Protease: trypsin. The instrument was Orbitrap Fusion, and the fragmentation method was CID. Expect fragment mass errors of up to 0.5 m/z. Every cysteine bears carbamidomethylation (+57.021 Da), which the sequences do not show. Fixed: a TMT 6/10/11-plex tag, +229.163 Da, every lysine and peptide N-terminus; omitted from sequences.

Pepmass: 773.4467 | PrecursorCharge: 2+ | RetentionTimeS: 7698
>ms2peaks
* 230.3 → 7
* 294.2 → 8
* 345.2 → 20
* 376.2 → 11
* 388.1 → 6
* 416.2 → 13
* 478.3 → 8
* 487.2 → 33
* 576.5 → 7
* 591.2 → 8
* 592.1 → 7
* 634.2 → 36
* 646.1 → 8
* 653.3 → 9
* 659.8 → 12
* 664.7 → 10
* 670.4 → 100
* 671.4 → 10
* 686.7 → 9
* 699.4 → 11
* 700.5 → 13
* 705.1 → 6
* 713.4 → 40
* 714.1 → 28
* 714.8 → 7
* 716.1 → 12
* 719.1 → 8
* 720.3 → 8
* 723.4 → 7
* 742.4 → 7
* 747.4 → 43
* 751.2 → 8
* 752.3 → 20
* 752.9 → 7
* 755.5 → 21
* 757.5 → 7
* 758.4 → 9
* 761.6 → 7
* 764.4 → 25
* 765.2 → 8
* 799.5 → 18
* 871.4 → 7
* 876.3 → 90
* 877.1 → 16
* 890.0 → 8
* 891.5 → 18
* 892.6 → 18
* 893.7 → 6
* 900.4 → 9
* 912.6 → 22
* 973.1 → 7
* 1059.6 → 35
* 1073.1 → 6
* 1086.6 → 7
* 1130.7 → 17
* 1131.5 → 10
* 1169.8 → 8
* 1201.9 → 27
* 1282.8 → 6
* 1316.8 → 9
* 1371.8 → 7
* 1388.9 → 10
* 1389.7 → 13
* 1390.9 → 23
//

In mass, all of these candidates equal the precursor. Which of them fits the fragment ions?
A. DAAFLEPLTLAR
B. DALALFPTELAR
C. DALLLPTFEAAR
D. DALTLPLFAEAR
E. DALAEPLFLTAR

A, which is DAAFLEPLTLAR. Matching the b and y ions to the spectrum gives 15 for A, 7 for B, 6 for C, 5 for D and 7 for E.

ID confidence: 99%
Identified fragments:
* 670.4 = y6
* 799.5 = y7
* 912.6 = y8
* 1059.6 = y9
* 1130.7 = y10
* 345.2 = b1
* 416.2 = b2
* 487.2 = b3
* 634.2 = b4
* 747.4 = b5
* 876.3 = b6
* 1086.6 = b8
* 1371.8 = b11
* 1169.8 = b9-18
* 1282.8 = b10-18
* 388.1 = a2
* 764.4 = p-18(2+)
* 671.4 = y6 M+1
* 1131.5 = y10 M+1